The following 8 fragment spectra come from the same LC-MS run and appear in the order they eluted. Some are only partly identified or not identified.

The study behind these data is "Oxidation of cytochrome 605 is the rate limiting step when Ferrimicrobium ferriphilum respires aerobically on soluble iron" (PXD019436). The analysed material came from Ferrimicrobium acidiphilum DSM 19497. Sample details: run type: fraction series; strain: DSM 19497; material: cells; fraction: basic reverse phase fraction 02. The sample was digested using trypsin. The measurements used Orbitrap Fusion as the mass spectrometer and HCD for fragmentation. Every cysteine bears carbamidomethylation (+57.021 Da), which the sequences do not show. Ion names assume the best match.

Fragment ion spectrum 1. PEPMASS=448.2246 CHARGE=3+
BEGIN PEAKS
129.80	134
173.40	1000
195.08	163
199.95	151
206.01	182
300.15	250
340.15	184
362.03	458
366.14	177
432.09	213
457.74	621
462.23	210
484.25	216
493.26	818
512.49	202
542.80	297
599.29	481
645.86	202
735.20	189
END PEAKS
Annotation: y4 at 462.23 | y5 at 599.29 | y5(2+) at 300.15 | y8(2+) at 457.74 | y9(2+) at 493.26 | y10(2+) at 542.80 | y9-18(2+) at 484.25 | b3-18 at 340.15
Peptide matches: {"EEVATTLHEASR": "90%"}
Bond coverage: 5 of 11
Source protein: Calcineurin-like phosphoesterase superfamily domain protein (FEAC_17770, A0A0D8FVY9)
Residues: 161-172
Neutral mass: 1341.652 Da

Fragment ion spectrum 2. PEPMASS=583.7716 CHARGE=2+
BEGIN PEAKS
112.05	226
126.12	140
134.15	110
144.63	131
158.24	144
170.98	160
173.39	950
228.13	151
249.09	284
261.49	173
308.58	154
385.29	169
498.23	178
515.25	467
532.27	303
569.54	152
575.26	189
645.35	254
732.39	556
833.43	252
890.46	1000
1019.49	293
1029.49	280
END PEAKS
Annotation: y4 at 532.27 | y5 at 645.35 | y6 at 732.39 | y7 at 833.43 | y8 at 890.46 | y9 at 1019.49 | y4-17 at 515.25 | a2 at 249.09 | precursor-17(2+) at 575.26
Peptide matches: {"M[Oxidation]EGTSIEEVR": "99%"}
Bond coverage: 6 of 9
Source protein: Copper-sensing transcriptional repressor CsoR (csoR, A0A0D8FYY4)
Residues: 94-103
Neutral mass: 1165.529 Da

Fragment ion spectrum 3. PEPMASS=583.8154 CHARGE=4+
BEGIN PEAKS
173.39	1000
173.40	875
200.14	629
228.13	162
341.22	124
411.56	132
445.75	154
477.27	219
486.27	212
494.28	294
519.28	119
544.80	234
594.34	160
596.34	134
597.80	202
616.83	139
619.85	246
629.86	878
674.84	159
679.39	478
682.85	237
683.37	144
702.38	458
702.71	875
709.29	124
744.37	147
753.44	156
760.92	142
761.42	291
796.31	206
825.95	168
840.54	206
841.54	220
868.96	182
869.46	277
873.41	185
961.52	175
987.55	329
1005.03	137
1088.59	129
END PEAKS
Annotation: y7 at 753.44 | y8(2+) at 445.75 | y9 at 987.55 | y9(2+) at 494.28 | y10 at 1088.59 | y10(2+) at 544.80 | y11(2+) at 594.34 | y12(2+) at 629.86 | y13(2+) at 679.39 | y14(2+) at 760.92 | y16(2+) at 868.96 | y20(3+) at 702.38 | b2 at 228.13 | b6 at 596.34 | b7 at 683.37 | a2 at 200.14 | y20(3+) iso1 at 702.71 | y16(2+) iso1 at 869.46
Peptide matches: {"NLPSALSEYVAVTPHGVTIHRA": "99%"}
Bond coverage: 11 of 21
Source protein: Bifunctional protein PyrR (pyrR, A0A0D8FSU6)
Residues: 155-176
Neutral mass: 2331.232 Da

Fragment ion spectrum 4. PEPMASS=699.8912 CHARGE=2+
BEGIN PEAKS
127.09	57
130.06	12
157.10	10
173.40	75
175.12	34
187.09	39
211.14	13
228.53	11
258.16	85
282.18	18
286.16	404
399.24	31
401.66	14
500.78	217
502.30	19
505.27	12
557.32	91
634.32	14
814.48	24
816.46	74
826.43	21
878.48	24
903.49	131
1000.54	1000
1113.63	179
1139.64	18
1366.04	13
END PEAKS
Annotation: y1 at 175.12 | y4 at 502.30 | y8 at 816.46 | y9 at 903.49 | y10 at 1000.54 | y10(2+) at 500.78 | y11 at 1113.63 | y11(2+) at 557.32 | b2 at 286.16 | b3 at 399.24 | a2 at 258.16 | internal LP at 211.14
Peptide matches: {"VWLPSGGSIVIDR": "99%"}
Bond coverage: 6 of 12
Source protein: Ribonuclease G (rng, A0A0D8FY37)
Residues: 384-396
Neutral mass: 1397.768 Da

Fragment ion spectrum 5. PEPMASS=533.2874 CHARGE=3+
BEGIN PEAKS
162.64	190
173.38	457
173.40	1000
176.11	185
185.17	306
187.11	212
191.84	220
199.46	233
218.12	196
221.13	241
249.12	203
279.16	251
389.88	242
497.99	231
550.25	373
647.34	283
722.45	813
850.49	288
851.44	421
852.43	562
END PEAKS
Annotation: y6 at 722.45 | y7 at 850.49 | b2 at 249.12 | b5 at 550.25 | a2 at 221.13
Peptide matches: {"FTVDSPTQFTLTLK": "90%"}
Bond coverage: 4 of 13
Source protein: Bacterial extracellular solute-binding protein (FEAC_02050, A0A0D8FX36)
Residues: 162-175
Neutral mass: 1596.840 Da

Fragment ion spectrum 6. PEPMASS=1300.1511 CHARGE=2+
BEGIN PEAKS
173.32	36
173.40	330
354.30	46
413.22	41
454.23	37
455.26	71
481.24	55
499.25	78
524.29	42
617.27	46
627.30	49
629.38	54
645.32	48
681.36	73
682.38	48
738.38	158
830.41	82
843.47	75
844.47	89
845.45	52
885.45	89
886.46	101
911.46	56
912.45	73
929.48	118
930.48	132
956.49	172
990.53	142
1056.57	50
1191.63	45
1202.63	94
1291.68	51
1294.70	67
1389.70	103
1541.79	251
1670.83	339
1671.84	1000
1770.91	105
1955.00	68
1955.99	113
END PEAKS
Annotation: y4 at 455.26 | y6 at 681.36 | y7 at 738.38 | y8 at 885.45 | y9 at 956.49 | y11 at 1202.63 | y15 at 1670.83 | y18 at 1955.00 | b7 at 645.32 | b9 at 830.41 | b10 at 929.48 | b6-18 at 499.25 | b7-18 at 627.30 | b10-18 at 911.46 | b10-17 at 912.45 | internal VQGQ at 413.22 | b10 iso1 at 930.48 | y18 iso1 at 1955.99
Peptide matches: {"TGTASVQGQVPNAWFVAFGPEPNPK": "90%"}
Bond coverage: 9 of 24
Source protein: Penicillin-binding protein PbpB (pbpB1, A0A0D8FXR8)
Residues: 575-599
Neutral mass: 2598.288 Da

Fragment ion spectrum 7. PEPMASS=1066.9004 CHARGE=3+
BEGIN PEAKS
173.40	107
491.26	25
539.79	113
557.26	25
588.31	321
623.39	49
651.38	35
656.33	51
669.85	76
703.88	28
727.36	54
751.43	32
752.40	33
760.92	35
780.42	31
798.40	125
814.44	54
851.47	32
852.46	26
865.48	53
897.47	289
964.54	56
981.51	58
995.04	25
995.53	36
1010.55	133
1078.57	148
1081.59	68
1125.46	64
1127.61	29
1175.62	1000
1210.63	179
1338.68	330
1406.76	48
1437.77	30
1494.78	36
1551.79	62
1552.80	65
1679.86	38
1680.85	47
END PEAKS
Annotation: y9 at 981.51 | y9(2+) at 491.26 | y10 at 1078.57 | y10(2+) at 539.79 | y11 at 1175.62 | y11(2+) at 588.31 | y12 at 1338.68 | y12(2+) at 669.85 | y14 at 1494.78 | y15 at 1551.79 | y17 at 1679.86 | y20(2+) at 995.04 | b5 at 557.26 | b6 at 656.33 | b7 at 727.36 | b8 at 798.40 | b9 at 897.47 | b10 at 1010.55 | b11 at 1081.59 | b12 at 1210.63 | b14 at 1406.76 | y20(2+) iso1 at 995.53 | y15 iso1 at 1552.80 | y17 iso1 at 1680.85
Peptide matches: {"LGEEQVAAVIAEPVIGAGGVYPPPAGYFASLR": "99%"}
Bond coverage: 16 of 31
Source protein: L-lysine--8-amino-7-oxononanoate transaminase (bioK2, A0A0D8FS89)
Residues: 183-214
Neutral mass: 3197.679 Da

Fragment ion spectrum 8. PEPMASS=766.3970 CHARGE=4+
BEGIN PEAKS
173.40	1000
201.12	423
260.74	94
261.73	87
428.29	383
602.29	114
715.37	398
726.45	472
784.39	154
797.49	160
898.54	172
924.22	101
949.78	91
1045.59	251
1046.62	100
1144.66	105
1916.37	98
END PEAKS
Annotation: y4 at 428.29 | y7 at 726.45 | y8 at 797.49 | y9 at 898.54 | y10 at 1045.59 | y11 at 1144.66 | a2 at 201.12 | internal PDFLEI at 715.37
Peptide matches: {"DIPDFLEISLEM[Oxidation]LGEAEVFTAGQIPLAK": "60%"}
Neutral mass: 3061.559 Da